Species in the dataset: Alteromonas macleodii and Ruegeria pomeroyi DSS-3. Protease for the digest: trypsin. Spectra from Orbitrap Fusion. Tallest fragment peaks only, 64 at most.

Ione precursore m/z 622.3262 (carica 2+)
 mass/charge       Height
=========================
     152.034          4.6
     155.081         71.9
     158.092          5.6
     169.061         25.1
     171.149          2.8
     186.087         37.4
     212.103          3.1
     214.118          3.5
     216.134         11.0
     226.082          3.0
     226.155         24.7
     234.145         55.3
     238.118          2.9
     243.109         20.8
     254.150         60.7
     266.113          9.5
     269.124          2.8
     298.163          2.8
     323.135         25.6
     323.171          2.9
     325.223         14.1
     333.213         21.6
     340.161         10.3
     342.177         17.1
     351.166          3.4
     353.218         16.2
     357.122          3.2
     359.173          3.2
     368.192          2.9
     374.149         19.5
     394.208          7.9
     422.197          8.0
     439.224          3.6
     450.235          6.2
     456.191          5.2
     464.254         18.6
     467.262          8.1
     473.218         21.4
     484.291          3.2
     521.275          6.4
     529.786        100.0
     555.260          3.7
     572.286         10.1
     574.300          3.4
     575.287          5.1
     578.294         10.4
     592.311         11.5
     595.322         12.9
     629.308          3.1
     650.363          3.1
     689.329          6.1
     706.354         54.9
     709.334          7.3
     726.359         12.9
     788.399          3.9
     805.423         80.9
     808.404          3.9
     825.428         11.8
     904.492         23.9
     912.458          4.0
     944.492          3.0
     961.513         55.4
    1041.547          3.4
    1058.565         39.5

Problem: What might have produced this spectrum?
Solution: ANPGVVNQMVSK (confidence 99%)

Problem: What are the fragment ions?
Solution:
m/z 155.08: int(PG)
m/z 158.09: a2
m/z 169.06: b2-NH3
m/z 186.09: b2
m/z 212.10: int(NP)
m/z 214.12: int(VN)
m/z 216.13: y2-H2O
m/z 234.15: y2
m/z 243.11: int(NQ)
m/z 254.15: int(PGV)
m/z 266.11: b3-NH3
m/z 269.12: int(NPG)
m/z 323.14: b4-NH3
m/z 333.21: y3
m/z 340.16: b4
m/z 342.18: int(VNQ)
m/z 353.22: int(PGVV)
m/z 359.17: int(QMV)
m/z 368.19: int(NPGV)
m/z 374.15: int(NQM)
m/z 394.21: y7-H2O++
m/z 464.25: y4
m/z 467.26: int(PGVVN)
m/z 473.22: int(VNQM)
m/z 521.28: b6-NH3
m/z 529.79: y10++
m/z 574.30: y5-H2O
m/z 575.29: y5-NH3
m/z 578.29: y11-NH3++
m/z 592.31: y5
m/z 595.32: int(PGVVNQ)
m/z 689.33: y6-NH3
m/z 706.35: y6
m/z 788.40: y7-NH3
m/z 805.42: y7
m/z 904.49: y8
m/z 944.49: y9-NH3
m/z 961.51: y9
m/z 1041.55: y10-NH3
m/z 1058.57: y10

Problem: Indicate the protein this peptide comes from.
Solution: Aspartyl/glutamyl-tRNA(Asn/Gln) amidotransferase subunit B (gatB, Q5LPK1, Ruegeria pomeroyi), residues 488 to 499.

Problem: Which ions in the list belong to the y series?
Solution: y2, y3, y4, y5, y6, y7, y8, y9 and y10.